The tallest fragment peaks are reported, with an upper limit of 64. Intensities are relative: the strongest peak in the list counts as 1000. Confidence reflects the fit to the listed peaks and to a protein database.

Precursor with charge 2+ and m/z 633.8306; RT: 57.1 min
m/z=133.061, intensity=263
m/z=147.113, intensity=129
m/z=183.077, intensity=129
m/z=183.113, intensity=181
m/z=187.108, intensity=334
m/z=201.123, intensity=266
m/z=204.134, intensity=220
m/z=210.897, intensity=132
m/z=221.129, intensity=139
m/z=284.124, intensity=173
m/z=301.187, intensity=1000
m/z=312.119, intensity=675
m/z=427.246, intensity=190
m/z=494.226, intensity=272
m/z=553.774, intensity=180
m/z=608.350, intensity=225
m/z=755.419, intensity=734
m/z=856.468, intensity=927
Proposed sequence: [-17.0265]-QAEVTFLGHPGK 99%
Modifications: cyclisation to pyroglutamate on the N-terminus
Elemental formula: C58H87N15O17
Bonds covered: 8 of 11
Protein match: Nidogen-1 (Nid1, P10493)
Location: 517-528
Residues whose order the peaks leave open: Q1-A2, L7-H9
Marked peaks: y1 = 147.113, y2 = 204.134, y3 = 301.187, y6 = 608.350, y7 = 755.419, y8 = 856.468, b2 = 183.077, b3 = 312.119, y2-NH3 = 187.108, b5-H2O = 494.226, a3 = 284.124, internal-VT-H2O = 183.113, internal-VT = 201.123

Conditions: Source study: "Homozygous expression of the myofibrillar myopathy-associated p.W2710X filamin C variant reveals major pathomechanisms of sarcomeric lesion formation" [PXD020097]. The sample was prepared from Mus musculus. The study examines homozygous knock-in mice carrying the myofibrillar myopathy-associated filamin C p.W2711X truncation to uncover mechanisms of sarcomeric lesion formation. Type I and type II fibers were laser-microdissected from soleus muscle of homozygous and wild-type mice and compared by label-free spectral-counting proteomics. Sample conditions: material: soleus muscle fiber sarcoplasm, laser-microdissected; extract: tryptic digest. The enzyme used for digestion was trypsin. Analysis was carried out on Q Exactive.